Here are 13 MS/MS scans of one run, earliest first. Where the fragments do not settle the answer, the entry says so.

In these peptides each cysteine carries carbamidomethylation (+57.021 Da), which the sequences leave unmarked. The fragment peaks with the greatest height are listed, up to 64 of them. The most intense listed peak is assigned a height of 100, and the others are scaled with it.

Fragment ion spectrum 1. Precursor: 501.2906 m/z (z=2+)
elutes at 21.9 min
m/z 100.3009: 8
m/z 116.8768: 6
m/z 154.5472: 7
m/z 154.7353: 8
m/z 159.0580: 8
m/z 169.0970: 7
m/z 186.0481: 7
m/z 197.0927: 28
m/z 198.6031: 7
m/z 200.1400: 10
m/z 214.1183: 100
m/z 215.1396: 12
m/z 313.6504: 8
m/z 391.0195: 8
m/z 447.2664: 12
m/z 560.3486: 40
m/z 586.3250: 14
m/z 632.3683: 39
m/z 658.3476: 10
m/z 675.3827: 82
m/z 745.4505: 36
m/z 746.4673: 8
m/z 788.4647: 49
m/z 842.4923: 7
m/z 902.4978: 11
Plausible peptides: {"VNIDIK(+43.01)TR": "90%"}
Error: +0.1 ppm
Share of listed intensity explained: 63%
Bond coverage: 5 of 7
Assignments:
197.0927	b2-NH3
214.1183	b2
447.2664	y3
560.3486	y4
658.3476	y5-NH3
675.3827	y5
788.4647	y6
902.4978	y7

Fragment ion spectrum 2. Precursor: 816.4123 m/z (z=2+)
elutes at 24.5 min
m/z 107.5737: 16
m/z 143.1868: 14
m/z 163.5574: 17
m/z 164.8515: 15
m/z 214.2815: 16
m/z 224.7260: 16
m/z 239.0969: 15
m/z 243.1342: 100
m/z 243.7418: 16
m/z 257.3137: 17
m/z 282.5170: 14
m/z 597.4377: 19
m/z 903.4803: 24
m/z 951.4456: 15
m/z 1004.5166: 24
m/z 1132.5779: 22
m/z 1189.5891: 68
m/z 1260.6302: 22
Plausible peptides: {"LEEAGGATSAQIELN(+0.98)K": "75%", "LEEAGGATSAQ(+0.98)IELNK": "10%"}
The peaks do not settle the modification site.
Assignments for the leading candidate:
243.1342	b2
903.4803	y8
1004.5166	y9
1132.5779	y11
1189.5891	y12
1260.6302	y13

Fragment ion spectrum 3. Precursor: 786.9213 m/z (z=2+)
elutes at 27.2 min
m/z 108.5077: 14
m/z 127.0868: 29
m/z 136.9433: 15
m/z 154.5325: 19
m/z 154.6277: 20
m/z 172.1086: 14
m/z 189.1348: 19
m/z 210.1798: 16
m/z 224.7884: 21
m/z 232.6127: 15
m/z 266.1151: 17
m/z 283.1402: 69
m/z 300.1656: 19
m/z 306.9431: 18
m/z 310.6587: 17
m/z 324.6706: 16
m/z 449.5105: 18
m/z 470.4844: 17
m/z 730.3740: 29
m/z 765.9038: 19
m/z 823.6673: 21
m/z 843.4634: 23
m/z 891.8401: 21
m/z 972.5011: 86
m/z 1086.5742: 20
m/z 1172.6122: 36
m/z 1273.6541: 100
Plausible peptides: {"K(+43.01)QTSIEIEQLNAR": "85%"}
Error: +0.8 ppm
Share of listed intensity explained: 50%
Bond coverage: 5 of 12
Assignments:
283.1402	b2-NH3
300.1656	b2
730.3740	b6
843.4634	b7
972.5011	b8
1172.6122	y10
1273.6541	y11

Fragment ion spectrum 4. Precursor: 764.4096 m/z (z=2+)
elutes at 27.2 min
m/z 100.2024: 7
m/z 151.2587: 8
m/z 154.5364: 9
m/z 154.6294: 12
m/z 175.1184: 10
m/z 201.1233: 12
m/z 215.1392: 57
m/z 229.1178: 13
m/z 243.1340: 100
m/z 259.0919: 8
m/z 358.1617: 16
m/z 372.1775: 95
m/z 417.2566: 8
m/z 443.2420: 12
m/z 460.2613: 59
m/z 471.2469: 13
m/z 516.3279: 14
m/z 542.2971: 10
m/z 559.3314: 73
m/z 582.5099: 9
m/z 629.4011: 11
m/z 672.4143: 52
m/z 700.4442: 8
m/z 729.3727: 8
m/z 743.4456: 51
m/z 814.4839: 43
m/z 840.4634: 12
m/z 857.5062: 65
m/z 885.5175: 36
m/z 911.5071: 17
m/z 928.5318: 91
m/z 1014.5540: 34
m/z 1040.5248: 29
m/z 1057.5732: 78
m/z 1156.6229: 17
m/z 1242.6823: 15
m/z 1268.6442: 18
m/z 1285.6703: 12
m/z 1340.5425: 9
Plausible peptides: {"LEEVEANAIVGGK(+43.01)R": "90%"}
Error: -0.4 ppm
Share of listed intensity explained: 70%
Bond coverage: 9 of 13
Assignments:
175.1184	y1
201.1233	int EV-CO
215.1392	a2
229.1178	int EV
243.1340	b2
259.0919	int EE
358.1617	int EEV
372.1775	b3
443.2420	y4-NH3
460.2613	y4
471.2469	b4
542.2971	y5-NH3
559.3314	y5
672.4143	y6
743.4456	y7
840.4634	y8-NH3
911.5071	y9-NH3
928.5318	y9
1057.5732	y10
1268.6442	y12-NH3
1285.6703	y12

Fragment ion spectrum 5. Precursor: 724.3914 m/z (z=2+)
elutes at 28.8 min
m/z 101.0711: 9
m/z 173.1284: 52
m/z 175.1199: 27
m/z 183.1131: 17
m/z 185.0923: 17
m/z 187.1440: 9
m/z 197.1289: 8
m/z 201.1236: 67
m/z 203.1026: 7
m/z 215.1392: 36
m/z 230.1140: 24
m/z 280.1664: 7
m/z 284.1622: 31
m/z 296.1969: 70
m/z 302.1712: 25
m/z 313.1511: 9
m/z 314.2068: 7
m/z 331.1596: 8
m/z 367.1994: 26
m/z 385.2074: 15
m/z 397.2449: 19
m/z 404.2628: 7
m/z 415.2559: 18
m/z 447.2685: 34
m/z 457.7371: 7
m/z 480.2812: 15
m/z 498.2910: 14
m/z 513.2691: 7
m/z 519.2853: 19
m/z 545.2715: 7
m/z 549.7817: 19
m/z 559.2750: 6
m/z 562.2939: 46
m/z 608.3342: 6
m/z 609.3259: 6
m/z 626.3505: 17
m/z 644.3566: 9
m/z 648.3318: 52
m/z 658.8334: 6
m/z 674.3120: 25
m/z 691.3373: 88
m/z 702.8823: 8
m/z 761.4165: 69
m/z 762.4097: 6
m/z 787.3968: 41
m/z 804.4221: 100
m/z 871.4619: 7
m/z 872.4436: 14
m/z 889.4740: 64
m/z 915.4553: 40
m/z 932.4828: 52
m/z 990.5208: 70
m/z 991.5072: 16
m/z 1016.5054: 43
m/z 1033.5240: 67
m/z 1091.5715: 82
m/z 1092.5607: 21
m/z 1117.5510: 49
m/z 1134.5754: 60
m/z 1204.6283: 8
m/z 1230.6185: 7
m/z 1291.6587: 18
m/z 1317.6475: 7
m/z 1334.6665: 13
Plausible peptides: {"ISLTTQLEDTK(+43.01)R": "90%"}
Error: +0.3 ppm
Share of listed intensity explained: 67%
Bond coverage: 9 of 11
Assignments:
101.0711	Imm-Q
173.1284	a2
175.1199	y1
183.1131	b2-H2O
185.0923	int TT-H2O
187.1440	int LT-CO
197.1289	int LT-H2O
201.1236	b2
203.1026	int TT
215.1392	int LT
230.1140	int TQ
284.1622	int SLT-H2O
296.1969	b3-H2O
302.1712	int SLT
313.1511	int TTQ-H2O
314.2068	b3
331.1596	int TTQ
397.2449	b4-H2O
415.2559	b4
447.2685	y3
457.7371	y7-H2O++
498.2910	b5-H2O
545.2715	y4-NH3
559.2750	y9-NH3++
562.2939	y4
626.3505	b6-H2O
644.3566	b6
674.3120	y5-NH3
691.3373	y5
787.3968	y6-NH3
804.4221	y6
915.4553	y7-NH3
932.4828	y7
1016.5054	y8-NH3
1033.5240	y8
1117.5510	y9-NH3
1134.5754	y9
1230.6185	y10-NH3

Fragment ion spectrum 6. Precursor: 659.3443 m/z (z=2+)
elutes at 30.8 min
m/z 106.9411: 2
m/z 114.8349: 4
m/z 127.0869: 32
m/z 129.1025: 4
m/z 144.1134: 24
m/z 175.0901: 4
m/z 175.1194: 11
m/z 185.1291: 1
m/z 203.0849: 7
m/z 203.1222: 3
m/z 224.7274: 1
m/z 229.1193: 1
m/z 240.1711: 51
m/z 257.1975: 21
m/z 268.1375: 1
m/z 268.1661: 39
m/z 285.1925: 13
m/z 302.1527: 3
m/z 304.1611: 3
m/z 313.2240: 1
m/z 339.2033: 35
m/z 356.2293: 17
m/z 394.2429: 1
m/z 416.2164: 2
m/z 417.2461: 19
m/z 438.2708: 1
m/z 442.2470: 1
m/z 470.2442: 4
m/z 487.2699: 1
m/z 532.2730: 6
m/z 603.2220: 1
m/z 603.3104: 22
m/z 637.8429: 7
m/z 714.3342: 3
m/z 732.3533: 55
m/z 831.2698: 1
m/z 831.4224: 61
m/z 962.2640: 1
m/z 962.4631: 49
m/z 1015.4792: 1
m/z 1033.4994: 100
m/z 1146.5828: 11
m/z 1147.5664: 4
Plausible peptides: {"K(+43.01)LAMVEADLER": "90%"}
Error: -1.4 ppm
Share of listed intensity explained: 81%
Bond coverage: 10 of 10
Assignments:
144.1134	a1
175.0901	int AM-CO
175.1194	y1
185.1291	int LA
203.0849	int AM
229.1193	int VE
257.1975	a2
268.1661	b2-NH3
285.1925	b2
302.1527	int AMV
304.1611	y2
339.2033	b3-NH3
356.2293	b3
416.2164	y7++
417.2461	y3
470.2442	b4-NH3
487.2699	b4
532.2730	y4
603.3104	y5
732.3533	y6
831.4224	y7
962.4631	y8
1033.4994	y9
1146.5828	y10

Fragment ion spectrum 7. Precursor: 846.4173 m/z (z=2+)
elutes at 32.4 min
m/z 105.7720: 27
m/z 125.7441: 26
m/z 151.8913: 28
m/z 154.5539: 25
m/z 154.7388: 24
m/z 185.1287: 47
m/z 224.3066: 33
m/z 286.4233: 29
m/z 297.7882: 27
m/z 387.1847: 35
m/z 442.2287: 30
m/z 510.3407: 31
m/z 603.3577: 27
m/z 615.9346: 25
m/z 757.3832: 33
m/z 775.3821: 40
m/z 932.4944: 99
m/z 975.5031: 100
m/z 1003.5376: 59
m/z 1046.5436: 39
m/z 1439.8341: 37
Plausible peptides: {"ALDSMQASLEAEAK(+43.01)GK": "30%", "ALDSMQASLEAEAKGK(+43.01)": "5%"}
The peaks do not settle the modification site.
Assignments for the leading candidate:
185.1287	b2
387.1847	b4
757.3832	y7-H2O
775.3821	y7
975.5031	y9
1046.5436	y10

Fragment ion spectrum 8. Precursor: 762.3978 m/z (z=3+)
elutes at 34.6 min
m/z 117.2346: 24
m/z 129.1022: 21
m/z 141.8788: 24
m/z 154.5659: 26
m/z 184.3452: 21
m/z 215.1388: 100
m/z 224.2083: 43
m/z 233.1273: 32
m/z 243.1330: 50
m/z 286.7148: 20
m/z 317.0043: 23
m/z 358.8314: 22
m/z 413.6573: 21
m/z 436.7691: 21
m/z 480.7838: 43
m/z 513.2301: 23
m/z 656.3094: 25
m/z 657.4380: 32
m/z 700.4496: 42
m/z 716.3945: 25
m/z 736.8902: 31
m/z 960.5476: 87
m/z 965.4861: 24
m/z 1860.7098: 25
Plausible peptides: {"EIINDEVGKDPDPYGLAIK(+43.01)R": "35%"}
Assignments:
215.1388	a2
243.1330	b2
480.7838	y8++
700.4496	y6
736.8902	y13++
960.5476	y8
965.4861	y17++

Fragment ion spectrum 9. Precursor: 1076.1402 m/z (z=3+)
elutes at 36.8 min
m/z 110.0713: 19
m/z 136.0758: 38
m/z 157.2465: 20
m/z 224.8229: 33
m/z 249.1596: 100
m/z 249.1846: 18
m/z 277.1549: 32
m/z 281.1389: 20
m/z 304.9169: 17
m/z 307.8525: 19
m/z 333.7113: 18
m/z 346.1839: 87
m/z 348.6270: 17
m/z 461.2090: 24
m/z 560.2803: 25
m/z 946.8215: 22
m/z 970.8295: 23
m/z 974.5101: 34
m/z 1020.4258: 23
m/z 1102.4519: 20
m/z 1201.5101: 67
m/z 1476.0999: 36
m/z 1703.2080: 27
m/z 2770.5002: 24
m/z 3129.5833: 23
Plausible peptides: {"YLAGDGTFGAAYSQEDGVEFKEESDVN(+0.98)GNR": "60%"}
Assignments:
136.0758	Imm-Y
249.1596	a2
277.1549	b2
346.1839	y3
461.2090	y4
560.2803	y5
1020.4258	y9

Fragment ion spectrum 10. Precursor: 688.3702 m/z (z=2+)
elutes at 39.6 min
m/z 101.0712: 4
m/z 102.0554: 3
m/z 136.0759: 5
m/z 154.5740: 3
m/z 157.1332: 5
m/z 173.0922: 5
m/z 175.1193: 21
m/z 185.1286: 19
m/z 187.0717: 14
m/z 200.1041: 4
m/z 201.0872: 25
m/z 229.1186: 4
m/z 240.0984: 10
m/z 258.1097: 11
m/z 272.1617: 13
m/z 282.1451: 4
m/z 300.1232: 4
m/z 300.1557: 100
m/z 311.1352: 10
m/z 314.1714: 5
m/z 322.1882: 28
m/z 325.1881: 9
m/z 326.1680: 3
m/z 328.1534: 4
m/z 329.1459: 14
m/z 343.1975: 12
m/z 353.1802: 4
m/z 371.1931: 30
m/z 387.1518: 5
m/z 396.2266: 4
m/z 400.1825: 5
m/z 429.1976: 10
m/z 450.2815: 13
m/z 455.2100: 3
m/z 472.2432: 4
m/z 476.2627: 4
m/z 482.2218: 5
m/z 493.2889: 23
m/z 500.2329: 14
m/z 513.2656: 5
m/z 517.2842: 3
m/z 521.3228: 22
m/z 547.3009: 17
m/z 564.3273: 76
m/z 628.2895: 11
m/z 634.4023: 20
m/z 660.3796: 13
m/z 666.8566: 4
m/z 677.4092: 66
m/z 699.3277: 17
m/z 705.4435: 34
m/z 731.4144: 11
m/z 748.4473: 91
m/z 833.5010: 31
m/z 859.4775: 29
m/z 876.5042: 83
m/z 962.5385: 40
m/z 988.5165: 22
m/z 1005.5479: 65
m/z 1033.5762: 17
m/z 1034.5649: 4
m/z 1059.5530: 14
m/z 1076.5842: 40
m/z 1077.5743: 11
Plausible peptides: {"ADLAEQAIAK(+43.01)FR": "90%"}
Error: +0.2 ppm
Share of listed intensity explained: 80%
Bond coverage: 10 of 11
Assignments:
101.0712	Imm-Q
102.0554	Imm-E
157.1332	int LA-CO
173.0922	int AE-CO
175.1193	y1
185.1286	int LA
187.0717	b2
200.1041	int QA
201.0872	int AE
229.1186	int DL
240.0984	int EQ-H2O
258.1097	int EQ
272.1617	a3
282.1451	b3-H2O
300.1557	b3
311.1352	int AEQ-H2O
314.1714	int LAE
322.1882	y2
329.1459	int AEQ
343.1975	a4
353.1802	b4-H2O
371.1931	b4
400.1825	int AEQA
429.1976	int DLAE
472.2432	a5
476.2627	y3-NH3
482.2218	b5-H2O
493.2889	y3
500.2329	b5
547.3009	y4-NH3
564.3273	y4
628.2895	b6
660.3796	y5-NH3
677.4092	y5
699.3277	b7
731.4144	y6-NH3
748.4473	y6
859.4775	y7-NH3
876.5042	y7
988.5165	y8-NH3
1005.5479	y8
1059.5530	y9-NH3
1076.5842	y9

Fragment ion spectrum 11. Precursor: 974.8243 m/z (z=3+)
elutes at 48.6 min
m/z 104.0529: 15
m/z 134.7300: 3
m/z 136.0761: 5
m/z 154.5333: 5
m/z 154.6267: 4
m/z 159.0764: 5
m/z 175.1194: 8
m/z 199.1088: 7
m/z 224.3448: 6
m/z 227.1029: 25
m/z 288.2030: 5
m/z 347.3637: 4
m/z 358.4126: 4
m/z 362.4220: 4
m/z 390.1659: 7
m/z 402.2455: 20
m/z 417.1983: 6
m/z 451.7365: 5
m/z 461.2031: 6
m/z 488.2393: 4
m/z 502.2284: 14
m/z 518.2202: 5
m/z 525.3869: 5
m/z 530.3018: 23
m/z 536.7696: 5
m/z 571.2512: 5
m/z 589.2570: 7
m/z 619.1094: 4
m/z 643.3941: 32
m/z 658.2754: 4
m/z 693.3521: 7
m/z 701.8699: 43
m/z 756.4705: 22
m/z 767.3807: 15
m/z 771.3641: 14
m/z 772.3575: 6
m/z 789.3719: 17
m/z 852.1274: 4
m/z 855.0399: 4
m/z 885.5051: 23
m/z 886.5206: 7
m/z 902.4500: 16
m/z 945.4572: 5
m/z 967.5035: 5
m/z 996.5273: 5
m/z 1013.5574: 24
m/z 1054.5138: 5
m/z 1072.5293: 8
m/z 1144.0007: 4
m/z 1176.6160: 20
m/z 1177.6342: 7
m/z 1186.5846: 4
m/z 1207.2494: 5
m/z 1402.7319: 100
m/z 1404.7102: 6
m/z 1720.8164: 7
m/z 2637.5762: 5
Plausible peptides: {"SPEFQSIISTLN(+0.98)AMPEYQELLQNLR": "90%"}
Error: +1.0 ppm
Share of listed intensity explained: 81%
Bond coverage: 16 of 24
Assignments:
104.0529	Imm-M
136.0761	Imm-Y
175.1194	y1
199.1088	int PE-CO
227.1029	int PE
288.2030	y2
390.1659	int PEY
402.2455	y3
417.1983	int STLN(+0.98)
461.2031	b4
502.2284	int PEFQ
518.2202	int PEYQ
530.3018	y4
571.2512	b5-H2O
589.2570	b5
643.3941	y5
658.2754	b6-H2O
693.3521	y11-NH3++
701.8699	y11++
756.4705	y6
767.3807	y12++
771.3641	b7-H2O
772.3575	b7-NH3
789.3719	b7
885.5051	y7
902.4500	b8
967.5035	y16++
996.5273	y8-NH3
1013.5574	y8
1072.5293	b10-H2O
1176.6160	y9
1186.5846	b11-NH3
1402.7319	y11

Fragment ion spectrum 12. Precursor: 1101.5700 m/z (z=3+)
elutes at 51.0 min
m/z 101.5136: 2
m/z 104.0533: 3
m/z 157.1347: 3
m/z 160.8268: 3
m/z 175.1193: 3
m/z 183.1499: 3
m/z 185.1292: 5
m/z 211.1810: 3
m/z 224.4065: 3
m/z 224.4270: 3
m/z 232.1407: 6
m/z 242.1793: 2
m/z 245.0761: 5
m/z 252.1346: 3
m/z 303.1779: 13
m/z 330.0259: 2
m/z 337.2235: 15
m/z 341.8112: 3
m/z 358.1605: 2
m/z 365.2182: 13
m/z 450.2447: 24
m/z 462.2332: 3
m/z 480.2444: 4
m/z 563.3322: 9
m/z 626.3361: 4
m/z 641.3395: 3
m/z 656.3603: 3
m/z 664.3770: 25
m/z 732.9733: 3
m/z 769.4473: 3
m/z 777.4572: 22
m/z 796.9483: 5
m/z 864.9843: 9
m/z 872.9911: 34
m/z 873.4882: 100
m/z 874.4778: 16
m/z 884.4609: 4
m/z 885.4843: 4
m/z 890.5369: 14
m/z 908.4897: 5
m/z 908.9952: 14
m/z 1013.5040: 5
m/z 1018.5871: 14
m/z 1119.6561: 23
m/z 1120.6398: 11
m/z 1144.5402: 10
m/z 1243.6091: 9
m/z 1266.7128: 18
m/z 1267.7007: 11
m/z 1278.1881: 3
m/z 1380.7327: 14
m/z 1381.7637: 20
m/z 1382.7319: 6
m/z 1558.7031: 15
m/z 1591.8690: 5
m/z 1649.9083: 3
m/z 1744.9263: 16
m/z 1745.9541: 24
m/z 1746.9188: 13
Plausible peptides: {"LAVDKELDEMVNEAPGPIN(+0.98)FTQLLTLFAGR": "85%", "LAVDKELDEMVNEAPGPINFTQ(+0.98)LLTLFAGR": "5%"}
The peaks do not settle the modification site.
Error: -0.7 ppm
Share of listed intensity explained: 67%
Bond coverage: 22 of 29
Assignments for the leading candidate:
104.0533	Imm-M
157.1347	a2
175.1193	y1
185.1292	b2
232.1407	y2
245.0761	int DE
252.1346	int PGP
303.1779	y3
358.1605	int ELD
365.2182	int PGPI
450.2447	y4
480.2444	int PGPIN(+0.98)
563.3322	y5
656.3603	b6
664.3770	y6
769.4473	b7
777.4572	y7
864.9843	y16-NH3++
873.4882	y16++
884.4609	b8
890.5369	y8
908.9952	y17++
1013.5040	b9
1018.5871	y9
1119.6561	y10
1144.5402	b10
1243.6091	b11
1266.7128	y11
1381.7637	y12
1591.8690	y14
1745.9541	y16

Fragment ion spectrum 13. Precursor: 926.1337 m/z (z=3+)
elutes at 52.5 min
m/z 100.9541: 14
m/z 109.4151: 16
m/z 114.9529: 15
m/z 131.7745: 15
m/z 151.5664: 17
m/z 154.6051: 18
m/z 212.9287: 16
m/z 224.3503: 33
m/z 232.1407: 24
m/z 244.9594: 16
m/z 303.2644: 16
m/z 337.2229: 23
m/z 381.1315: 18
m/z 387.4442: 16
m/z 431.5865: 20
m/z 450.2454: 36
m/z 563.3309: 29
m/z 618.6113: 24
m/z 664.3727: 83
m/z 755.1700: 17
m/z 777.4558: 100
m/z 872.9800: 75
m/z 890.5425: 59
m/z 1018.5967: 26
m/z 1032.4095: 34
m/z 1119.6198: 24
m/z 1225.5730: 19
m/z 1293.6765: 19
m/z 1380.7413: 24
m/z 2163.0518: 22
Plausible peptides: {"ELDEMVN(+0.98)EAPGPINFTQLLTLFAGR": "90%"}
Error: +0.1 ppm
Share of listed intensity explained: 56%
Bond coverage: 9 of 24
Assignments:
232.1407	y2
450.2454	y4
563.3309	y5
664.3727	y6
777.4558	y7
872.9800	y16++
890.5425	y8
1018.5967	y9
1032.4095	b9
1380.7413	y12

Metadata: Organism: Periplaneta americana. Proteome of brain tissue from American cockroaches killed by exposure to a commercial pesticide (Laxman Rekha) was profiled to identify proteins expressed under pesticide stress. A single pooled brain lysate from treated insects was analysed. Sample conditions: material: brain tissue; treatment: commercial pesticide (Laxman Rekha). Proteins were digested with trypsin. Setup: Q Exactive, HCD.